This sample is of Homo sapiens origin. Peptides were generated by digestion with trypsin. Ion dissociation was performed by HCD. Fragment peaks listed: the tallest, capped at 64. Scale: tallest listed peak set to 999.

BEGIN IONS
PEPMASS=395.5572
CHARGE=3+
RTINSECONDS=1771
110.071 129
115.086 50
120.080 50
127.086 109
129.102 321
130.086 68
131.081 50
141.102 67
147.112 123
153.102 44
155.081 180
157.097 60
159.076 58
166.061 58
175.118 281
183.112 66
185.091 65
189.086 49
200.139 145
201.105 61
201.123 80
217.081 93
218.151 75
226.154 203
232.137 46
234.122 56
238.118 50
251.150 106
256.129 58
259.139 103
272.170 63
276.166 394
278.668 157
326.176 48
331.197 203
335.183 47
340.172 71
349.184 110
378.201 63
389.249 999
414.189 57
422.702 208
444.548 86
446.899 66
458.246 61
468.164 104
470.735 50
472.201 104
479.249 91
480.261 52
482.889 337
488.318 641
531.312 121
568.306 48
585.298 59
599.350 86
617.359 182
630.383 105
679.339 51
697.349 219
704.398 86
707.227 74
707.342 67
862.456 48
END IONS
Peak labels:
175.118 y1 +R
276.166 y2 +T
389.249 y3 +L
488.318 y4 +V
617.359 y5 +E
704.398 y6 +S
862.456 y8 +SA
480.261 y9(2+) +P
226.154 b2 +PK
568.306 b6
697.349 b7 +E
259.139 y2-NH3
599.350 y5-H2O
153.102 b3-H2O(2+)
232.137 b5-H2O(2+)
679.339 b7-H2O
340.172 b7-H2O(2+)
131.081 internal SA-CO
157.097 internal PS-CO
159.076 internal SA
185.091 internal PS
189.086 internal SE-CO
217.081 internal SE
238.118 internal PSA-H2O
256.129 internal PSA
472.201 internal PSASE
Leading candidate: PKPSASEVLTR
How sure: confident, 99%
PTMs: none; Elemental formula: C51H89N15O17; Calculated mass: 1183.6561 Da; Matched intensity: 51%; From protein: Uncharacterized protein C15orf61 (C15orf61, A6NNL5); Position in protein: 28-38; Protein's organism: Homo sapiens